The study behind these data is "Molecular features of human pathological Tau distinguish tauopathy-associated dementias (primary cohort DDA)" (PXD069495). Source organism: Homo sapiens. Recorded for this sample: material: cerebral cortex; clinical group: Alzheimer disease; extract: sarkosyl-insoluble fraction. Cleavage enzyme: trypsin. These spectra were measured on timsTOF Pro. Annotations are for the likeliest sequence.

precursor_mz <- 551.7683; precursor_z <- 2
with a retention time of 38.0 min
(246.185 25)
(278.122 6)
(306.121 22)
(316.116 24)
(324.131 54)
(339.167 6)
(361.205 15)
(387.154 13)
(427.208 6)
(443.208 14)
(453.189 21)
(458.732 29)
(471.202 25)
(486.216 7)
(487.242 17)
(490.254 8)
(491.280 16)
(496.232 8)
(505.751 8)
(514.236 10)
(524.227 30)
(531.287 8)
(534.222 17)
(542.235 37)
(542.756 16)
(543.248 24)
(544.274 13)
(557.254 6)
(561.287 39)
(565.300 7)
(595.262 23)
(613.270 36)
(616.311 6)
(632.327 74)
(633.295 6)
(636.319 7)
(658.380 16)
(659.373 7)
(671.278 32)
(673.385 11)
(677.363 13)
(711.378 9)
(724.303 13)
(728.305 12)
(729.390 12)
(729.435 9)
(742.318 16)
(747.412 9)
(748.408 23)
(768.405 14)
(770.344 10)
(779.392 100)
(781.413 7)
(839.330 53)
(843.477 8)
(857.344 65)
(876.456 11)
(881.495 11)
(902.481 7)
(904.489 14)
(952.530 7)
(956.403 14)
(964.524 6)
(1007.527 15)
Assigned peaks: 246.185 [y2 +VK], 361.205 [y3 +D], 490.254 [y4 +E], 561.287 [y5 +A], 632.327 [y6 +A], 779.392 [y7 +F], 458.732 [y8++ +H], 487.242 [y9++ +G], 324.131 [b3 +EGH], 471.202 [b4 +F], 542.235 [b5 +A], 613.270 [b6 +A], 742.318 [b7 +E], 857.344 [b8 +D], 956.403 [b9 +V], 306.121 [b3-H2O], 453.189 [b4-H2O], 524.227 [b5-H2O], 595.262 [b6-H2O], 724.303 [b7-H2O], 839.330 [b8-H2O], 443.208 [a4], 542.756 [prec-H2O++], 543.248 [prec-NH3++], 316.116 [internal AED], 387.154 [internal AAED], 427.208 [internal HFAA]
Top hit: EGHFAAEDVK
ID confidence: very high
Modifications: none
Chemical formula: C48H71N13O17
Organism: Homo sapiens
Measured neutral mass: 1101.522 Da
Cleavage: one end was not made by the enzyme
Order not shown by the fragments: none